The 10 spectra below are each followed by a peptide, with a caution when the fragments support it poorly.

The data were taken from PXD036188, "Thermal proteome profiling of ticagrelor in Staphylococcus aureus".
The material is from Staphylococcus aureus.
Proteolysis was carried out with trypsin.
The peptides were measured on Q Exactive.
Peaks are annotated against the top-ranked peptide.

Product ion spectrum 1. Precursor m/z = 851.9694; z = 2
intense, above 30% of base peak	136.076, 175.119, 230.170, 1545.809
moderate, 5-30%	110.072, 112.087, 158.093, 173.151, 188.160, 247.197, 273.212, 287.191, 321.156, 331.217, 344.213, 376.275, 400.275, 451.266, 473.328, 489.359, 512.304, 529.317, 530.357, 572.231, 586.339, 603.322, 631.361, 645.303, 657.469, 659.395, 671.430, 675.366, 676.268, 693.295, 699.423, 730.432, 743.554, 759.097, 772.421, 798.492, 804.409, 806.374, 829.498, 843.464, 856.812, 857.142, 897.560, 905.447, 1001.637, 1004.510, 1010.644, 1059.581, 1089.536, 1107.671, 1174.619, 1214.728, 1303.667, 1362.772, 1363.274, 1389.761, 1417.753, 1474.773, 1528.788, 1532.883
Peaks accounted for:
175.12 → y1 +R
693.30 → y7
806.37 → y8 +I
905.45 → y9 +V
1004.51 → y10 +V
1174.62 → y12 +GL
1303.67 → y13 +E
287.19 → b1 +[TMT6plex]-G
400.28 → b2 +I
529.32 → b3 +E
586.34 → b4 +G
699.42 → b5 +L
798.49 → b6 +V
897.56 → b7 +V
1010.64 → b8 +I
158.09 → y1-NH3
321.16 → y2-NH3
676.27 → y7-NH3
671.43 → a5
843.46 → precursor-NH3(2+)
112.09 → imm. R-NH3
136.08 → imm. Y
230.17 → intact tag
Suggested sequence: [TMT6plex]-GIEGLVVIGGD[Dehydrated]GSYR
Match confidence: 70%
Runners-up: [TMT6plex]-GIEGLVVIGGDGS[Dehydrated]YR 15%; another sequence or form 15%
Too few site-determining ions to place the modification firmly.
Taxon: Staphylococcus aureus

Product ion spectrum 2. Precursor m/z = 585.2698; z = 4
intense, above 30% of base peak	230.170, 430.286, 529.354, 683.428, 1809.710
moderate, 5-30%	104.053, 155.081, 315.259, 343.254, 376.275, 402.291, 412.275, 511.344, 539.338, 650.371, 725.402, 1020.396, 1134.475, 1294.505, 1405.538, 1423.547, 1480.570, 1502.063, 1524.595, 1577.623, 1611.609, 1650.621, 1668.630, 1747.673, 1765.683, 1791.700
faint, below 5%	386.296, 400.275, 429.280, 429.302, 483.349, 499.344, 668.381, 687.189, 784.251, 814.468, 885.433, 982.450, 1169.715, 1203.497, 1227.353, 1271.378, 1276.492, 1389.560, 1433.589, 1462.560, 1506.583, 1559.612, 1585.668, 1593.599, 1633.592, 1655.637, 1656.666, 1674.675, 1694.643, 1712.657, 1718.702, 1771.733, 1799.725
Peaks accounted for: no ion series assigned
Suggested sequence: none found

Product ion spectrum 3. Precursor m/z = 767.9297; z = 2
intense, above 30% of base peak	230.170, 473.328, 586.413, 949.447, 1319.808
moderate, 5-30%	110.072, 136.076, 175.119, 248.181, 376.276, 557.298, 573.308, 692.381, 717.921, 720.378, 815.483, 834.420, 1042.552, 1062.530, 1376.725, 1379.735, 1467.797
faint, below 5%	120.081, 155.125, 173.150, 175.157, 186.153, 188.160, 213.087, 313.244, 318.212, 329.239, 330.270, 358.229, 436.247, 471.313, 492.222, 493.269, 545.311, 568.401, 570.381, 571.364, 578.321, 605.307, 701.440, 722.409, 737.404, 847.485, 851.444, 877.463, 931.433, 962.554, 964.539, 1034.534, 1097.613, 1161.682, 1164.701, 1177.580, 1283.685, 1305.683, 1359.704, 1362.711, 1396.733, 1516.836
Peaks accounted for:
376.28 → y1 +K[TMT6plex]
473.33 → y2 +P
586.41 → y3 +I
701.44 → y4 +D
815.48 → y5 +N
962.55 → y6 +F
573.31 → b2 +[TMT6plex]-DK[Succinyl]
720.38 → b3 +F
834.42 → b4 +N
949.45 → b5 +D
1062.53 → b6 +I
568.40 → y3-H2O
931.43 → b5-H2O
545.31 → a2
692.38 → a3
1034.53 → a6
120.08 → imm. F
230.17 → intact tag
Suggested sequence: [TMT6plex]-DK[Succinyl]FNDIPK[TMT6plex]
Match confidence: 90%
Modifications: a TMT 6/10/11-plex tag on the N-terminus, succinylation on K2 and a TMT 6/10/11-plex tag on K8 | Mass error: +0.3 ppm | Bonds covered: 6 of 7 | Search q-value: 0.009

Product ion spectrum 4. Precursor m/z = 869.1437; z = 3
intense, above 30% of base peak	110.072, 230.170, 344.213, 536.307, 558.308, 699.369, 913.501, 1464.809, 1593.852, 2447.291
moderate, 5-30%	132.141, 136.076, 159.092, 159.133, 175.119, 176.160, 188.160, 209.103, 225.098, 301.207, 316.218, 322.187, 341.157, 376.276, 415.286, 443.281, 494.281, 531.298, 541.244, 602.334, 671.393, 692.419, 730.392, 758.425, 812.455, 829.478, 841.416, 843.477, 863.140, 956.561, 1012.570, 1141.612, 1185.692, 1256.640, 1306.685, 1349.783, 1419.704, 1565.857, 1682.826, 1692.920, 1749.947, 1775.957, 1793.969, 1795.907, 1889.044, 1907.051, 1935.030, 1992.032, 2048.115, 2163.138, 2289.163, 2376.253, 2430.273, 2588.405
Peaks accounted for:
376.28 → y1 +K[TMT6plex]
1935.03 → y10
2048.12 → y11 +L
2163.14 → y12 +D
344.21 → b1 +[TMT6plex]-N
443.28 → b2 +V
558.31 → b3 +D
671.39 → b4 +L
602.33 → y3-H2O
316.22 → a1
415.29 → a2
863.14 → precursor-H2O(3+)
230.17 → intact tag
Suggested sequence: [TMT6plex]-NVDLK[TMT6plex]QFDK[TMT6plex]DGEDK[TMT6plex], carrying a potassium ion in place of a proton (+37.956 Da) at an undetermined site
Match confidence: 25%
Runners-up: another sequence or form 75%

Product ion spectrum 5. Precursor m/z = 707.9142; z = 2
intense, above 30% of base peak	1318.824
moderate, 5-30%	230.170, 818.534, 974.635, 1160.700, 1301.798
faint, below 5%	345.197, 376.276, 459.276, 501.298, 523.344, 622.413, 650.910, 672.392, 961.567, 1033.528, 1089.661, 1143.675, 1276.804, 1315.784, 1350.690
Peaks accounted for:
376.28 → y1 +K[TMT6plex]
230.17 → intact tag
Suggested sequence: [TMT6plex]-INHAMIEK[TMT6plex] at M+1
Match confidence: 15%
Runners-up: [TMT6plex]-IN[Deamidated]HAMIEK[TMT6plex] 15%; another sequence or form 70%
A deamidated peptide is hard to tell from a heavier isotope of the unmodified one.

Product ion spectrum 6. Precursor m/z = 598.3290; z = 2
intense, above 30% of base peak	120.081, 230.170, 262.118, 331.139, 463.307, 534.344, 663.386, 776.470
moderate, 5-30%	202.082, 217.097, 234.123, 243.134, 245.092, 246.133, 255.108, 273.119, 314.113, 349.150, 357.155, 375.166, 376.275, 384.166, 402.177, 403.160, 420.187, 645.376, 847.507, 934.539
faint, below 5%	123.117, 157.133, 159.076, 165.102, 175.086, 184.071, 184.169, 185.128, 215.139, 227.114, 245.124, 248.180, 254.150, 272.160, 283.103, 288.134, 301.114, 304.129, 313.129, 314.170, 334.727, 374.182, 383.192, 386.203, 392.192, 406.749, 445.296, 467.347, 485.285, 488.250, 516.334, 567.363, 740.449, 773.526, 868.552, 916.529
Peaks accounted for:
376.28 → y1 +K[TMT6plex]
463.31 → y2 +S
534.34 → y3 +A
663.39 → y4 +E
776.47 → y5 +I
847.51 → y6 +A
934.54 → y7 +S
262.12 → b2 +FN
349.15 → b3 +S
420.19 → b4 +A
445.30 → y2-H2O
516.33 → y3-H2O
645.38 → y4-H2O
916.53 → y7-H2O
245.09 → b2-NH3
331.14 → b3-H2O
402.18 → b4-H2O
403.16 → b4-NH3
234.12 → a2
392.19 → a4
157.13 → int(AI-CO)
159.08 → int(SA)
184.07 → int(NS-H2O)
185.13 → int(AI)
202.08 → int(NS)
215.14 → int(IE-CO)
243.13 → int(IE)
254.15 → int(SAI-H2O)
255.11 → int(NSA-H2O)
272.16 → int(SAI)
273.12 → int(NSA)
314.17 → int(AIE)
386.20 → int(NSAI)
120.08 → imm. F
230.17 → intact tag
Suggested sequence: FNSAIEASK[TMT6plex]
Match confidence: 99%
Modifications: a TMT 6/10/11-plex tag on K9 | Mass error: -1.1 ppm | Bonds covered: 7 of 8 | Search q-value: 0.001 | Taxon: Staphylococcus aureus

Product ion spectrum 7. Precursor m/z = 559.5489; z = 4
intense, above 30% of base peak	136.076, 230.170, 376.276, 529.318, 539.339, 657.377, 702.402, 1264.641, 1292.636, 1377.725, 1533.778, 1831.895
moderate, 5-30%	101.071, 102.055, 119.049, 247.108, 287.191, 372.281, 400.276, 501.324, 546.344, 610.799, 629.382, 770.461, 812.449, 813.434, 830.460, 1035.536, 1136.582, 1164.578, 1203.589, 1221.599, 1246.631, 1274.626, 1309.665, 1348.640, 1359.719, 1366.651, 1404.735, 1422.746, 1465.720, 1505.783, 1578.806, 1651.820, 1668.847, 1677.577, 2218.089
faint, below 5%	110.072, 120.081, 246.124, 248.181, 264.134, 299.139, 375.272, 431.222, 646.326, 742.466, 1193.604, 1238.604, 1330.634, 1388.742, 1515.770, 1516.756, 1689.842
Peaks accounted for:
376.28 → y1 +K[TMT6plex]
539.34 → y2 +Y
702.40 → y3 +Y
830.46 → y4 +Q
1238.60 → y8
1366.65 → y9 +Q
1465.72 → y10 +V
1578.81 → y11 +L
287.19 → b1 +[TMT6plex]-G
400.28 → b2 +I
529.32 → b3 +E
657.38 → b4 +Q
770.46 → b5 +L
1164.58 → b8 +VQE[Cation:Ca]
1221.60 → b9 +G
1292.64 → b10 +A
1533.78 → b12 +IQ
812.45 → y4-H2O
813.43 → y4-NH3
610.80 → y8-H2O(2+)
1348.64 → y9-H2O
1689.84 → y12-NH3
1203.59 → b9-H2O
1274.63 → b10-H2O
1515.77 → b12-H2O
1516.76 → b12-NH3
372.28 → a2
501.32 → a3
629.38 → a4
742.47 → a5
1136.58 → a8
1193.60 → a9
1264.64 → a10
1505.78 → a12
101.07 → imm. Q
102.06 → imm. E
136.08 → imm. Y
230.17 → intact tag
Suggested sequence: [TMT6plex]-GIEQLVQEGAIQYYK[TMT6plex] with a calcium ion in place of two protons (+37.947 Da) (unlocalised)
Match confidence: 90%
Taxon: Staphylococcus aureus

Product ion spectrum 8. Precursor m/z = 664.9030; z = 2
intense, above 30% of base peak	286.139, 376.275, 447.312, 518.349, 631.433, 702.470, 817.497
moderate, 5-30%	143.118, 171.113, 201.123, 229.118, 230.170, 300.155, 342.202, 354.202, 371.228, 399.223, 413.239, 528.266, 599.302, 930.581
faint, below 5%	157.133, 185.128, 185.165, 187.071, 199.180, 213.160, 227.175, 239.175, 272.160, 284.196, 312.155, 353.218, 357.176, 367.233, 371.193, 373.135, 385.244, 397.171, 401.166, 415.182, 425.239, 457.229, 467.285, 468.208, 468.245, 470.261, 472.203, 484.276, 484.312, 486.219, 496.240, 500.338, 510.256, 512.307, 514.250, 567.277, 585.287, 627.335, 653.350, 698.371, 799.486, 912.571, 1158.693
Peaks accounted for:
376.28 → y1 +K[TMT6plex]
447.31 → y2 +A
518.35 → y3 +A
631.43 → y4 +I
702.47 → y5 +A
817.50 → y6 +D
930.58 → y7 +L
1158.69 → y9 +DI
171.11 → b2 +VA
286.14 → b3 +D
399.22 → b4 +I
512.31 → b5 +L
627.34 → b6 +D
698.37 → b7 +A
500.34 → y3-H2O
799.49 → y6-H2O
912.57 → y7-H2O
143.12 → a2
371.23 → a4
484.31 → a5
157.13 → int(AI-CO)
185.13 → int(AI)
187.07 → int(AD)
199.18 → int(IL-CO)
201.12 → int(DI-CO)
227.18 → int(IL)
229.12 → int(DI)
300.16 → int(ADI)
342.20 → int(DIL)
371.19 → int(DAIA)
413.24 → int(ADIL)
457.23 → int(DILD)
230.17 → intact tag
Suggested sequence: VADILDAIAAK[TMT6plex]
Match confidence: 99%
Modifications: a TMT 6/10/11-plex tag on K11 | Mass error: +0.0 ppm | Bonds covered: 9 of 10 | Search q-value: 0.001 | Taxon: Staphylococcus aureus

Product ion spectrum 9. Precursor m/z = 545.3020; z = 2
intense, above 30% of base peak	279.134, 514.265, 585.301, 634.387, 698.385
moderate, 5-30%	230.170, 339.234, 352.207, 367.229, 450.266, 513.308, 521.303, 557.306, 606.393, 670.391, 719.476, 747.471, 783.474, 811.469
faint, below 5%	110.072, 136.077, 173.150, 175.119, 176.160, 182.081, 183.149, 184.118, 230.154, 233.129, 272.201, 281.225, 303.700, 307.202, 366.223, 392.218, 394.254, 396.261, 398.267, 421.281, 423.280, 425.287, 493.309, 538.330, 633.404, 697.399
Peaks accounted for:
182.08 → y1 +Y
279.13 → y2 +P
392.22 → y3 +L
367.23 → b1 +[TMT6plex]-H
514.27 → b2 +M[Oxidation]
585.30 → b3 +A
698.39 → b4 +L
811.47 → b5 +L
450.27 → b2-CH4SO
521.30 → b3-CH4SO
634.39 → b4-CH4SO
747.47 → b5-CH4SO
339.23 → a1
557.31 → a3
670.39 → a4
783.47 → a5
110.07 → imm. H
136.08 → imm. Y
230.17 → intact tag
Suggested sequence: [TMT6plex]-HM[Oxidation]ALLPY
Match confidence: 95%
Modifications: a TMT 6/10/11-plex tag on the N-terminus and oxidation on M2 | Mass error: +0.3 ppm | Bonds covered: 6 of 6 | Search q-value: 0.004 | Taxon: Staphylococcus aureus

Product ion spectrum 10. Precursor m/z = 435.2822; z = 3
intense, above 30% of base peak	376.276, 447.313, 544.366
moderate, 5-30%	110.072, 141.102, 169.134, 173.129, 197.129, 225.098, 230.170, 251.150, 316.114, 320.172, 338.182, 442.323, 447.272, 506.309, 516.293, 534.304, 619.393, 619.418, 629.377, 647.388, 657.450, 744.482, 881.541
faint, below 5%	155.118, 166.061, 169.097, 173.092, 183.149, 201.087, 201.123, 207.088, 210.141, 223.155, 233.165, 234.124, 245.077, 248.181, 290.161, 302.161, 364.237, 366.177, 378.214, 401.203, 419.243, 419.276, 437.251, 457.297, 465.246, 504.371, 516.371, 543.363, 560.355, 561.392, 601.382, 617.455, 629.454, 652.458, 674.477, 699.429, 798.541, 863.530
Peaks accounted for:
376.28 → y1 +K[TMT6plex]
447.31 → y2 +A
544.37 → y3 +P
657.45 → y4 +L
744.48 → y5 +S
881.54 → y6 +H
560.36 → b5
647.39 → b6 +S
863.53 → y6-H2O
629.38 → b6-H2O
183.15 → a2
619.39 → a6
141.10 → int(PA-CO)
169.10 → int(PA)
169.13 → int(PV-CO)
173.13 → int(SL-CO)
197.13 → int(PV)
201.12 → int(SL)
207.09 → int(HS-H2O)
223.16 → int(IH-CO)
225.10 → int(HS)
251.15 → int(IH)
320.17 → int(IHS-H2O)
338.18 → int(IHS)
437.25 → int(VIHS)
447.27 → int(PVIH)
534.30 → int(PVIHS)
110.07 → imm. H
230.17 → intact tag
Suggested sequence: IPVIHSLPAK[TMT6plex]
Match confidence: 99%
Modifications: a TMT 6/10/11-plex tag on K10 | Mass error: +1.6 ppm | Bonds covered: 6 of 9 | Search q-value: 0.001